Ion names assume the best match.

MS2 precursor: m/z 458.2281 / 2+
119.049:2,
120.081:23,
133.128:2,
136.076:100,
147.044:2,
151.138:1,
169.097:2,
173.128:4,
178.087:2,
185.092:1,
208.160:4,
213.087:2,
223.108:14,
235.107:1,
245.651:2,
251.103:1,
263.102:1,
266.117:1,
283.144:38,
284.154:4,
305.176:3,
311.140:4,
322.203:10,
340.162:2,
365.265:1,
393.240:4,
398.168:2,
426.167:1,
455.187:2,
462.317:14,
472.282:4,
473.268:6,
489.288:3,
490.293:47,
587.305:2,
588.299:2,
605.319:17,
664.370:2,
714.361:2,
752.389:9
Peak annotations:
151.14 → y_1
208.16 → y_2
322.20 → y_3
393.24 → y_4
490.29 → y_5
245.65 → y_5++
605.32 → y_6
752.39 → y_7
311.14 → b_2
426.17 → b_3
133.13 → y_1-H2O
305.18 → y_3-NH3
473.27 → y_5-NH3
587.31 → y_6-H2O
588.30 → y_6-NH3
283.14 → a_2
398.17 → a_3
169.10 → int PA
185.09 → int DP-CO
213.09 → int DP
235.11 → int FD-CO
263.10 → int FD
340.16 → int PANG
120.08 → imm. F
136.08 → imm. Y
Peptide candidates:
1. YFDPANGK[Label:2H(4)] (99%)
Chemical formula: C42H54[2H]4N10O13
Calculated mass: 914.4436 Da
Explained intensity: 83%
Bond coverage: 7 of 7
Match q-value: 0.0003
Protein match: Elongation factor 2 (EEF2, P13639)
Precursor neutral mass: 914.442 Da

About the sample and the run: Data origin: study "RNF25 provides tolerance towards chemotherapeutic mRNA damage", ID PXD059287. The analysed material came from Homo sapiens. The study asks how cells tolerate RNA damage caused by the chemotherapeutic nucleoside analogue azacytidine, and identifies RNF25 as a resistance factor and GCN1/GCN2 as mediators of the integrated stress response. Triple-SILAC-labelled HAP1 cells of different genotypes (control AAVS, RNF25, GCN1 or GCN2 knockout) were treated with cytidine or azacytidine for 4 hours. Labels were pooled, and ubiquitylome (diGly) and phosphoproteome enrichments were analysed. Conditions of this sample: strain: HAP1; material: cells; dose: 5 µM; time: 4 hours; extract: diGly (ubiquitin remnant) peptide enrichment. The proteins underwent trypsin digestion. Spectra were recorded on Q Exactive Plus using HCD fragmentation.